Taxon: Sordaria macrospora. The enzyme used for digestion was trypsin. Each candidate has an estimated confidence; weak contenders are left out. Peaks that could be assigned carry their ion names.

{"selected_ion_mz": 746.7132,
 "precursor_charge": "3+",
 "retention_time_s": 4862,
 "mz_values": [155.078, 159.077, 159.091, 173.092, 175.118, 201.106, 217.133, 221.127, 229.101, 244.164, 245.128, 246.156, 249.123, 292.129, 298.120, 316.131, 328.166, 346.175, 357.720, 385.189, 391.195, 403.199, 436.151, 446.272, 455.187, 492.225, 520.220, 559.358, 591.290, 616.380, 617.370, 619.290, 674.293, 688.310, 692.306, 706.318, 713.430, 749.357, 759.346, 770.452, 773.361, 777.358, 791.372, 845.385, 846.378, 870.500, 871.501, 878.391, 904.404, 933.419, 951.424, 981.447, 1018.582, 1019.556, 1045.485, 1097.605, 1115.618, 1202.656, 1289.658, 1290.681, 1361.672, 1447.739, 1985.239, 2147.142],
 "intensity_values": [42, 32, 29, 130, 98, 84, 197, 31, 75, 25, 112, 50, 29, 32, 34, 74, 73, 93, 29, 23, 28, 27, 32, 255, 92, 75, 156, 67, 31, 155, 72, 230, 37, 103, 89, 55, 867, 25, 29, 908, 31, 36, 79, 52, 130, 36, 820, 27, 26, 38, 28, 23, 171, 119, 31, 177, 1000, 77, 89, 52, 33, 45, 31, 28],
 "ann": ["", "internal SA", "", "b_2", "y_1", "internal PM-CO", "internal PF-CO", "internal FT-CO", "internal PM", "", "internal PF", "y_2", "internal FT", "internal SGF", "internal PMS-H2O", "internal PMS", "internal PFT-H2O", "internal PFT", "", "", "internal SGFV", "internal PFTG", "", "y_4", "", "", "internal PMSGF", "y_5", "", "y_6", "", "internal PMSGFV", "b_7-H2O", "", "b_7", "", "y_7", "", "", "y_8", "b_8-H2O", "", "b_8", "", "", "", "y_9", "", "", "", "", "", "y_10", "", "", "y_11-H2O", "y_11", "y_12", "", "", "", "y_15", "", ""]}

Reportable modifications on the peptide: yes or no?
No, there is none to report.

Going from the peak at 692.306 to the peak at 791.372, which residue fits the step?
The match is valine (V): gap 99.066, residue mass 99.068.

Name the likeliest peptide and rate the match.
TAPMSGFVSASSPFTGPGLSLAR
Conf.: confident, 99%

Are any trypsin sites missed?
No, none.

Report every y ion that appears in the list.
y1, y2, y4, y5, y6, y7, y8, y9, y10, y11, y12 and y15.

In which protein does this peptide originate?
Ral2 protein (SMACR_07436, A0A8S8ZMW1), residues 334 to 356.

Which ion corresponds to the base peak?
The peak at m/z 1115.618 is the ion y_11, which here means the last 11 residues (PFTGPGLSLAR), charge 1+.